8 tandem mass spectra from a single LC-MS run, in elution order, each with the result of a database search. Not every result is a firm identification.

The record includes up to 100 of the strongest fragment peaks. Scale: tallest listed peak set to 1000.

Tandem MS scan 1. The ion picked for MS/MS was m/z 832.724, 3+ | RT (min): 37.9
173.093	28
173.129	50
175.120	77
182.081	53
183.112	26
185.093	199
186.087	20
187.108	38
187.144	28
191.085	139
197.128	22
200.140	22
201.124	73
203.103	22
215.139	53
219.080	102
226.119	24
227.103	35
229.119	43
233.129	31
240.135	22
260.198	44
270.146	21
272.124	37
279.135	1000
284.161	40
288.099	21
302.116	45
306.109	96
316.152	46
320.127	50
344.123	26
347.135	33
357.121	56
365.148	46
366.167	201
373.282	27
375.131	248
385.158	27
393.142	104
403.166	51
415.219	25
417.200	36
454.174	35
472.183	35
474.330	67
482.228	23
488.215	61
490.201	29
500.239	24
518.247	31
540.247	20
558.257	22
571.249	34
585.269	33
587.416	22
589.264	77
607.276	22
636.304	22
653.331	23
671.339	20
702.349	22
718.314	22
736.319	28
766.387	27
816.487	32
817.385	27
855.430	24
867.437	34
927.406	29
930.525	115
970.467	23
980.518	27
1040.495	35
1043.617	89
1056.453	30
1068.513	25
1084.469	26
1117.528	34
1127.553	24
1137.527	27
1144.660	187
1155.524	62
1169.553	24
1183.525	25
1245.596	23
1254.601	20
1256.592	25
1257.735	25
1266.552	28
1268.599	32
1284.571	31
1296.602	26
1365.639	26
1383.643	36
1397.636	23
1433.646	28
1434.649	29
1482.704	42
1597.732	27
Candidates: {"SMTTSLDVVEGMQFDRGYISPY": 0.99}
Labelled peaks: {"y1": 182.081, "y2": 279.135, "y3": 366.167, "y7": 855.430, "y8": 970.467, "y9": 1117.528, "y10": 1245.596, "y12": 1433.646, "b2": 219.080, "b3": 320.127, "b7": 736.319, "b3-18": 302.116, "b4-18": 403.166, "b5-18": 490.201, "b7-18": 718.314, "b8-18": 817.385, "a2": 191.085, "internal-SLD": 316.152, "internal-SLDV": 415.219, "internal-TSLD": 417.200, "y12 M+1": 1434.649}

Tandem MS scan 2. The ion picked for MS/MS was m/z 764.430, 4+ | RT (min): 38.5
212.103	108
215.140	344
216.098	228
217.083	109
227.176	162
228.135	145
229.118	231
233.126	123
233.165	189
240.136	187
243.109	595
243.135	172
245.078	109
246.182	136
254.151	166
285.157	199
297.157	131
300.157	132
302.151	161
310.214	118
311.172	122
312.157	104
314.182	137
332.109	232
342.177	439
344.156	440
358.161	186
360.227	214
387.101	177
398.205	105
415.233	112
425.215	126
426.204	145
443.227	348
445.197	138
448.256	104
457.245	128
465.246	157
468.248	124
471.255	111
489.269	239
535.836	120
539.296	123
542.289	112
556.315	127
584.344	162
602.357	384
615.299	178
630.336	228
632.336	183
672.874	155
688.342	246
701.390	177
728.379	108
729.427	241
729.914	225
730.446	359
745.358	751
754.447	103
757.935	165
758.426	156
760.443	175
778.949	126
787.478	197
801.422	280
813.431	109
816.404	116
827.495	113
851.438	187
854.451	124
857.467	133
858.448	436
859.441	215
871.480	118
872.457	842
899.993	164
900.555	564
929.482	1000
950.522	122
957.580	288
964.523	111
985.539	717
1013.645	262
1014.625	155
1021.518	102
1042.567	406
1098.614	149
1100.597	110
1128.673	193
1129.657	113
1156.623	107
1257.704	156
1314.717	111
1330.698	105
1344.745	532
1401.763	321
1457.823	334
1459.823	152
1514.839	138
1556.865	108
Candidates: {"K[+57.0215]AMLEDIAILTGGQVISEDLGIKLENVK": 0.35, "[+57.0215]-KAMLEDIAILTGGQVISEDLGIKLENVK": 0.30, "another sequence or form": 0.35}
Labelled peaks for the first candidate: {"y2": 246.182, "y3": 360.227, "y4": 489.269, "y5": 602.357, "y6": 730.446, "y8": 900.555, "y9": 1013.645, "y10": 1128.673, "y11": 1257.704, "y12": 1344.745, "y12^2": 672.874, "y13": 1457.823, "y13^2": 729.427, "y14": 1556.865, "y14^2": 778.949, "y16^2": 871.480, "y17^2": 899.993, "y18^2": 950.522, "b5": 630.336, "b6": 745.358, "b7": 858.448, "b8": 929.482, "b8^2": 465.246, "b9": 1042.567, "b19^2": 1021.518, "y4-18": 471.255, "y5-18": 584.344, "y10-17^2": 556.315, "b2-17": 240.136, "internal-TGG": 216.098, "internal-GGQ": 243.109, "internal-GQV": 285.157, "internal-DIA": 300.157, "internal-SED": 332.109, "internal-GGQV": 342.177, "internal-TGGQ": 344.156, "internal-LED": 358.161, "internal-ISED": 445.197}

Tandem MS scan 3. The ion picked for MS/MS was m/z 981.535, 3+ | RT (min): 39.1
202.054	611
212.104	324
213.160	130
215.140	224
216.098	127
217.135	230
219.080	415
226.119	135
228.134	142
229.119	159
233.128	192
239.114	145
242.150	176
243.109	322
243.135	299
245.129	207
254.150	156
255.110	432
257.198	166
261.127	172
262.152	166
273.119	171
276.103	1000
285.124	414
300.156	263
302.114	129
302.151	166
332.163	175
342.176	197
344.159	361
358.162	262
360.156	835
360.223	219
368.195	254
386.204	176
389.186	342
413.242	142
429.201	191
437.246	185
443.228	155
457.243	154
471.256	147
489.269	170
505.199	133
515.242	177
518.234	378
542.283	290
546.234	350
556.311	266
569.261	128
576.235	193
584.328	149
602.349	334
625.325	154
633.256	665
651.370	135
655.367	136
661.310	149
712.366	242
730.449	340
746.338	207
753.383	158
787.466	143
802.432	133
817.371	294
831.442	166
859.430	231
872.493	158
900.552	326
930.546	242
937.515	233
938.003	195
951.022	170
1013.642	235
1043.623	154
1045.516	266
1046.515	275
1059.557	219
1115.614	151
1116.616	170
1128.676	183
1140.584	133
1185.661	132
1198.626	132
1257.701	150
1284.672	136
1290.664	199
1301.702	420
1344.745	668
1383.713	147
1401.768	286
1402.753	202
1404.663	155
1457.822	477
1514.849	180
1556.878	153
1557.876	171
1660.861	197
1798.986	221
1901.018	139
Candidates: {"[+57.0215]-AM[+15.9949]LEDIAILTGGQVISEDLGIKLENVK": 0.70, "another sequence or form": 0.30}
Labelled peaks: {"y3": 360.223, "y4": 489.269, "y5": 602.349, "y6": 730.449, "y8": 900.552, "y9": 1013.642, "y10": 1128.676, "y11": 1257.701, "y12": 1344.745, "y13": 1457.822, "y14": 1556.878, "y17": 1798.986, "b2": 276.103, "b3": 389.186, "b4": 518.234, "b5": 633.256, "b6": 746.338, "b7": 817.371, "y4-18": 471.256, "y10-17^2": 556.311, "b2-64": 212.104, "b5-64": 569.261, "b7-64": 753.383, "internal-TGG": 216.098, "internal-GGQ": 243.109, "internal-DIA": 300.156, "internal-GGQV": 342.176, "internal-TGGQ": 344.159, "internal-LED": 358.162, "internal-DIAI": 413.242, "internal-EDIA": 429.201, "internal-M[+15.9949]LED": 505.199, "y14 M+1": 1557.876}

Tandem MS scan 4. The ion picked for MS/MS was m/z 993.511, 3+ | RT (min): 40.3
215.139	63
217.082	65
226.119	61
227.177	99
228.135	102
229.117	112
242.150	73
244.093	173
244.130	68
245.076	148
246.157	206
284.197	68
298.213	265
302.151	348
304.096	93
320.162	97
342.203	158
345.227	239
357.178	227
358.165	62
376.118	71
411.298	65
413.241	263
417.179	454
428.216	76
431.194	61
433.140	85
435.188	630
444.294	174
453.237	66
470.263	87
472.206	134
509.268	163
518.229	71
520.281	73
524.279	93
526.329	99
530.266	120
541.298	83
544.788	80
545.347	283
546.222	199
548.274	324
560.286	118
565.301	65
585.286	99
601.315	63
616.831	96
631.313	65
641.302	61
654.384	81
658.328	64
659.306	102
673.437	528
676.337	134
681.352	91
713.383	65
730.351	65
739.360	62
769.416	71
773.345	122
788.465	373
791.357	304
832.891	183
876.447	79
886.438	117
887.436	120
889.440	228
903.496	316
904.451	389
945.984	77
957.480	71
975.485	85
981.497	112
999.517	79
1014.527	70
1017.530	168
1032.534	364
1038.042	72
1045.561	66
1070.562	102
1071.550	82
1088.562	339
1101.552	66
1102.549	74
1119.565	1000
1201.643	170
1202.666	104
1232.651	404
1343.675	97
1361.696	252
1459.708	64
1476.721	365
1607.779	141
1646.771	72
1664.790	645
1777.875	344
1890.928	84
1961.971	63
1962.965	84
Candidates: {"[+27.9949]-YKDLQDIIAILGMDELSEDDKTVVAR": 0.90}
Labelled peaks: {"y2": 246.157, "y3": 345.227, "y4": 444.294, "y5": 545.347, "y6": 673.437, "y7": 788.465, "y8": 903.496, "y9": 1032.534, "y10": 1119.565, "y10^2": 560.286, "y11": 1232.651, "y11^2": 616.831, "y12": 1361.696, "y12^2": 681.352, "y13": 1476.721, "y14": 1607.779, "y15": 1664.790, "y15^2": 832.891, "y16": 1777.875, "y16^2": 889.440, "y17": 1890.928, "y17^2": 945.984, "y18": 1961.971, "y18^2": 981.497, "y19^2": 1038.042, "b2": 320.162, "b3": 435.188, "b4": 548.274, "b5": 676.337, "b6": 791.357, "b7": 904.451, "b8": 1017.530, "b8^2": 509.268, "b9": 1088.562, "b9^2": 544.788, "b10": 1201.643, "y9-18": 1014.527, "y10-18": 1101.552, "y10-17": 1102.549, "y12-18": 1343.675, "y13-17": 1459.708, "y13-17^2": 730.351, "y15-18": 1646.771, "b2-18": 302.151, "b3-18": 417.179, "b4-18": 530.266, "b5-18": 658.328, "b5-17": 659.306, "b6-18": 773.345, "b7-18": 886.438, "b8-18": 999.517, "b9-18": 1070.562, "b9-17": 1071.550, "a4": 520.281, "a7": 876.447, "internal-SE": 217.082, "internal-II": 227.177, "internal-DL": 229.117, "internal-LQ": 242.150, "internal-QD": 244.093, "internal-KD": 244.130, "internal-DE": 245.076, "internal-ILG": 284.197, "internal-IIA": 298.213, "internal-GMD": 304.096, "internal-DII": 342.203, "internal-DLQ": 357.178, "internal-DEL": 358.165, "internal-MDE": 376.118, "internal-IIAI": 411.298, "internal-DIIA": 413.241, "internal-GMDE": 433.140, "internal-LQDI": 470.263, "internal-DLQD": 472.206, "b7-18 M+1": 887.436, "y18 M+1": 1962.965}

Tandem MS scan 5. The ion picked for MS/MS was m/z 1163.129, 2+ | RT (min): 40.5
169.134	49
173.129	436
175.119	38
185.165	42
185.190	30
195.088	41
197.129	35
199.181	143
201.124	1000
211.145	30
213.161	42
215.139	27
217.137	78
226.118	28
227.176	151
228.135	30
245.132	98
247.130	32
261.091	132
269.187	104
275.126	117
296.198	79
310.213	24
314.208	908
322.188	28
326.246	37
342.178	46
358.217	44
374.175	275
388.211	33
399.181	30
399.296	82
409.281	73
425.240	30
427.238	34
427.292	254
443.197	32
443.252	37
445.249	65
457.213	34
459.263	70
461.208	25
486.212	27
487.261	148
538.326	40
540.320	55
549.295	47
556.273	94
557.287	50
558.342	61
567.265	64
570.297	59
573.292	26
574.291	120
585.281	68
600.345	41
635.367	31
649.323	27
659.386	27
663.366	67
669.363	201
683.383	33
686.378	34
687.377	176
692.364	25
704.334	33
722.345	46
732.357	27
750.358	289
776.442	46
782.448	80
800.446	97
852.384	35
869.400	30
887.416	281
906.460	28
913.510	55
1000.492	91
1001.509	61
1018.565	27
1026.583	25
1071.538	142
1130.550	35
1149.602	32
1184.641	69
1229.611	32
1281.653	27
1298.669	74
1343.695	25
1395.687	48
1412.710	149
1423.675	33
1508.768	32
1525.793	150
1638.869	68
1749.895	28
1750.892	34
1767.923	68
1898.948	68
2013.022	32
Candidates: {"TVIIMELINNIALHHGGFSVF": 0.99}
Labelled peaks: {"y5": 556.273, "y7": 750.358, "y8": 887.416, "y9": 1000.492, "y10": 1071.538, "y12": 1298.669, "y13": 1412.710, "y14": 1525.793, "y15": 1638.869, "y16": 1767.923, "y17": 1898.948, "b2": 201.124, "b3": 314.208, "b4": 427.292, "b6": 687.377, "y7-18": 732.357, "y8-18": 869.400, "y12-17": 1281.653, "y13-17": 1395.687, "y14-17": 1508.768, "y16-18": 1749.895, "y16-17": 1750.892, "b3-18": 296.198, "b4-18": 409.281, "b5-18": 540.320, "b6-18": 669.363, "b7-18": 782.448, "a2": 173.129, "a4": 399.296, "internal-VI-28": 185.165, "internal-HG": 195.088, "internal-II-28": 199.181, "internal-VI": 213.161, "internal-IM-28": 217.137, "internal-II": 227.176, "internal-IN": 228.135, "internal-IM": 245.132, "internal-HH-28": 247.130, "internal-ME": 261.091, "internal-HH": 275.126, "internal-ALH": 322.188, "internal-VII": 326.246, "internal-INN": 342.178, "internal-IIM": 358.217, "internal-IME": 374.175, "internal-LHH": 388.211, "internal-HGGF": 399.181, "internal-IIME": 487.261}

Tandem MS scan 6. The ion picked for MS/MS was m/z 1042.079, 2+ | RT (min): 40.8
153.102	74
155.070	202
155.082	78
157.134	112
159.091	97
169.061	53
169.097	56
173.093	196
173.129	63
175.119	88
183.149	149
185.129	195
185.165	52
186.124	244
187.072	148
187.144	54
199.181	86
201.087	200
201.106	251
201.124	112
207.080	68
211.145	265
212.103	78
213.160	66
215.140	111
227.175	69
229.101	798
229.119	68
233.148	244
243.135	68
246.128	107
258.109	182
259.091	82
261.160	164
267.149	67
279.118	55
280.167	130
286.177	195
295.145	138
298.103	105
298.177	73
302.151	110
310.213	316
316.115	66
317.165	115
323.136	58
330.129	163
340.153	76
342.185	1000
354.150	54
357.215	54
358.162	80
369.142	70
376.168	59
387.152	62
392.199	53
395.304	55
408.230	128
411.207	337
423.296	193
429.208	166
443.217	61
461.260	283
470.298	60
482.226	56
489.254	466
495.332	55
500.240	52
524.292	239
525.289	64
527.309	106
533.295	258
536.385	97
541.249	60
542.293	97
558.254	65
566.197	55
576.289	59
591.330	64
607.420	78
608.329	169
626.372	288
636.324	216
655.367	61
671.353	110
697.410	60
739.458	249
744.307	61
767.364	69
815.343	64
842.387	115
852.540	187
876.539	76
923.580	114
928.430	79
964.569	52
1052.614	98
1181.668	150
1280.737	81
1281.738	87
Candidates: {"MGKPLVIIAEEVEGEALATL": 0.99}
Labelled peaks: {"y2": 233.148, "b3": 317.165, "b5": 527.309, "b6": 626.372, "b7": 739.458, "b8": 852.540, "b9": 923.580, "b10": 1052.614, "b11": 1181.668, "b11^2": 591.330, "b12": 1280.737, "y2-18": 215.140, "y3-18": 286.177, "y5-18": 470.298, "b12 M+1": 1281.738}

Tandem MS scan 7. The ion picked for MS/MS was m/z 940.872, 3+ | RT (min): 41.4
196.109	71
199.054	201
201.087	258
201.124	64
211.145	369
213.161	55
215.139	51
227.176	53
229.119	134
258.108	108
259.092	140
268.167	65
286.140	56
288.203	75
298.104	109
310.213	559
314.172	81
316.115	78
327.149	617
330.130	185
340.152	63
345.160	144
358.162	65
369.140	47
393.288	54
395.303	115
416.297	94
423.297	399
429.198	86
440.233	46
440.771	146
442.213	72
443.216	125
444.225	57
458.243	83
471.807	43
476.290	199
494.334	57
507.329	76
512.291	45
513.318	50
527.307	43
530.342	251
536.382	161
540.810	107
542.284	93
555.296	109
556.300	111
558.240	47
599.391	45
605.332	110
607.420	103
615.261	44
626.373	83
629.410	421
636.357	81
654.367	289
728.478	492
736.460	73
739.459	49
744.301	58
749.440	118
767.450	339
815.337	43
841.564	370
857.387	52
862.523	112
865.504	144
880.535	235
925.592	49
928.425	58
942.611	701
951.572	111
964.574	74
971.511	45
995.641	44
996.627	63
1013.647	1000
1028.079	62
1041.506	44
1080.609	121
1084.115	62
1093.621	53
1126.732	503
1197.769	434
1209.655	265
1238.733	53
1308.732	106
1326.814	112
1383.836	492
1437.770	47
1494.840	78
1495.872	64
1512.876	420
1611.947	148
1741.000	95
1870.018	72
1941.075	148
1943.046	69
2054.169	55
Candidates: {"[+27.9949]-MGKPLVIIAEEVEGEALATLVVNKLR": 0.80, "another sequence or form": 0.20}
Labelled peaks: {"y2": 288.203, "y3": 416.297, "y4": 530.342, "y5": 629.410, "y6": 728.478, "y7": 841.564, "y8": 942.611, "y8^2": 471.807, "y9": 1013.647, "y9^2": 507.329, "y10": 1126.732, "y11": 1197.769, "y11^2": 599.391, "y12": 1326.814, "y13": 1383.836, "y14": 1512.876, "y15": 1611.947, "y16": 1741.000, "y17": 1870.018, "y18": 1941.075, "y19": 2054.169, "y20^2": 1084.115, "y23^2": 1238.733, "b3": 345.160, "b4": 442.213, "b5": 555.296, "b6": 654.367, "b7": 767.450, "b8": 880.535, "b8^2": 440.771, "b9": 951.572, "b9^2": 476.290, "b10": 1080.609, "b10^2": 540.810, "b11": 1209.655, "b11^2": 605.332, "b12": 1308.732, "b13": 1437.770, "y4-17": 513.318, "y8-17": 925.592, "y9-18": 995.641, "y9-17": 996.627, "b2-18": 199.054, "b3-18": 327.149, "b6-18": 636.357, "b7-18": 749.440, "b8-18": 862.523, "a6": 626.373, "a7": 739.459, "internal-AE": 201.087, "internal-EV-28": 201.124, "internal-PL": 211.145, "internal-LV": 213.161, "internal-TL": 215.139, "internal-II": 227.176, "internal-EV": 229.119, "internal-GEA": 258.108, "internal-EE": 259.092, "internal-VEG": 286.140, "internal-EGE-18": 298.104, "internal-PLV": 310.213, "internal-IAE": 314.172, "internal-EGE": 316.115, "internal-AEE": 330.130, "internal-EEV-18": 340.152, "internal-EEV": 358.162, "internal-PLVI": 423.297, "internal-AEEV": 429.198, "internal-IAEE": 443.216, "internal-PLVII": 536.382, "internal-PLVIIA": 607.420}

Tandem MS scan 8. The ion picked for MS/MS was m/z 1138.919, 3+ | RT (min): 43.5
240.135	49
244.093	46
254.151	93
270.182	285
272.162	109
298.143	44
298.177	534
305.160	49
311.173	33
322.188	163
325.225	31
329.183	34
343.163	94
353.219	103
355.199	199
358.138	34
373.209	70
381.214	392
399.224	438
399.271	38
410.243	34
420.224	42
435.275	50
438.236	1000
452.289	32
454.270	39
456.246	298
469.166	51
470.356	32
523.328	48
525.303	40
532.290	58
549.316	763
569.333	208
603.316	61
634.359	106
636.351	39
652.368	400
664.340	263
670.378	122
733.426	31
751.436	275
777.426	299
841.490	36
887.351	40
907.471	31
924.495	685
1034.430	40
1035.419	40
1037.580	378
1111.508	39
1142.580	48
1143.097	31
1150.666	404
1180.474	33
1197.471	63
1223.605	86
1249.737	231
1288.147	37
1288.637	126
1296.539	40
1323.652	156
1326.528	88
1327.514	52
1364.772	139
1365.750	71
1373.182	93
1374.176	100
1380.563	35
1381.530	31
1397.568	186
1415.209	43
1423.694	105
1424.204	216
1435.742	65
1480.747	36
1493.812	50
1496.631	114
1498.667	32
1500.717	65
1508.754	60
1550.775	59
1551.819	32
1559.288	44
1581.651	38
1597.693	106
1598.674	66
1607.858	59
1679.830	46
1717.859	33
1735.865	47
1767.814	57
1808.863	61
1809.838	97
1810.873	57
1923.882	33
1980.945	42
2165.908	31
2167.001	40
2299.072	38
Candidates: {"[+27.9949]-VGLTGLTVAEYFRDEENQDVLLFIDNIFR": 0.90}
Labelled peaks: {"y2": 322.188, "y3": 435.275, "y4": 549.316, "y5": 664.340, "y6": 777.426, "y7": 924.495, "y8": 1037.580, "y9": 1150.666, "y10": 1249.737, "y11": 1364.772, "y19^2": 1223.605, "y20^2": 1288.147, "y21^2": 1323.652, "y22^2": 1373.182, "y23^2": 1423.694, "y25^2": 1508.754, "y26^2": 1559.288, "b3": 298.177, "b4": 399.224, "b5": 456.246, "b6": 569.333, "b7": 670.378, "b13": 1435.742, "b14": 1550.775, "b15": 1679.830, "b16": 1808.863, "y2-17": 305.160, "y4-17": 532.290, "y7-17": 907.471, "y23-17^2": 1415.209, "b4-18": 381.214, "b5-18": 438.236, "b7-18": 652.368, "b8-18": 751.436, "a3": 270.182, "internal-EN": 244.093, "internal-GLT-18": 254.151, "internal-GLT": 272.162, "internal-GLTG": 329.183, "internal-QDV": 343.163, "internal-NQD": 358.138, "internal-TGLT": 373.209, "y23^2 M+1": 1424.204}

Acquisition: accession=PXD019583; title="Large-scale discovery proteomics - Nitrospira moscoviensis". The sample was sourced from Nitrospira moscoviensis. Deep discovery proteomics of the nitrite-oxidizing bacterium Nitrospira moscoviensis grown on nitrite in a membrane bioreactor, to confirm expression of a genome-scale metabolic model. A soluble/whole-cell protein digest was split into 8 high pH reversed-phase fractions, and a membrane protein fraction was digested with five protease schemes; each was injected in duplicate. Recorded for this sample: strain: M-1; genome: NZ_CP011801.1; material: cells; medium: NOB mineral salts medium with nitrite; setting: membrane bioreactor, steady state; extract: membrane protein fraction (DDM solubilised). Proteins were digested with trypsin. Instrument = Q Exactive.